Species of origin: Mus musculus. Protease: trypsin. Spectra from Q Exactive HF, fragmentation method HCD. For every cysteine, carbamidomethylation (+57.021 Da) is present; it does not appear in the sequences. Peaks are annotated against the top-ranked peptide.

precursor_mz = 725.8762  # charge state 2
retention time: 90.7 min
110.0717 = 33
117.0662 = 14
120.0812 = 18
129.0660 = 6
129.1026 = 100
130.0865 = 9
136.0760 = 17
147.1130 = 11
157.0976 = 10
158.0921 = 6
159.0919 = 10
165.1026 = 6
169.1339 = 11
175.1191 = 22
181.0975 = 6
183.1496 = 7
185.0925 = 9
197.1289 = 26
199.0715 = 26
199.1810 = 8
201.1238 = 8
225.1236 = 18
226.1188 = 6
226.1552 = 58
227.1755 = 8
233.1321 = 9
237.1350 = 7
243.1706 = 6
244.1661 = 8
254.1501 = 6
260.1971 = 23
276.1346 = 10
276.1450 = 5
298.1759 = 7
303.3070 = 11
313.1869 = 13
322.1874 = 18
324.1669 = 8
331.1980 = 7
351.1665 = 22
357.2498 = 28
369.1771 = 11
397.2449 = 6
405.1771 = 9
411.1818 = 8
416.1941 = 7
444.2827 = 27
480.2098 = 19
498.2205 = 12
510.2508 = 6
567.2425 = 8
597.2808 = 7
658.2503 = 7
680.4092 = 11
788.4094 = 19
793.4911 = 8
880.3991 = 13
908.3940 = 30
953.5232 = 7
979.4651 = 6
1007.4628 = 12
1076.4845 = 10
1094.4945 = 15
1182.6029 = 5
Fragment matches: 260.1971 = y(2) +KI, 357.2498 = y(3) +P, 444.2827 = y(4) +S, 680.4092 = y(6) +HV, 793.4911 = y(7) +L, 953.5232 = y(8) +C, 225.1236 = b(2) +[Gln->pyro-Glu]-QL, 369.1771 = b(4) +GS, 498.2205 = b(5) +E, 658.2503 = b(6) +C, 908.3940 = b(8) +LH, 1007.4628 = b(9) +V, 1094.4945 = b(10) +S, 243.1706 = y(2)-17, 351.1665 = b(4)-18, 480.2098 = b(5)-18, 1076.4845 = b(10)-18, 197.1289 = a(2), 254.1501 = a(3), 880.3991 = a(8), 979.4651 = a(9), 313.1869 = int. SPK, 324.1669 = int. HVS, 411.1818 = int. CLH, 510.2508 = int. CLHV, 110.0717 = imm. H
Sequence: [Gln->pyro-Glu]-QLGSECLHVSPKI (firm)
PTMs: cyclisation to pyroglutamate on the N-terminus
Elemental formula: C63H103N17O20S
Monoisotopic mass: 1449.7286 Da
Error: +6.4 ppm
Cleavages seen: 9 of 12
Protein: Acyl-coenzyme A thioesterase 1 (Acot1, O55137)
Protein's organism: Mus musculus
Neutral mass: 1449.738 Da
Stretches of unproven order: Q1-L2, G3-S4, K12-I13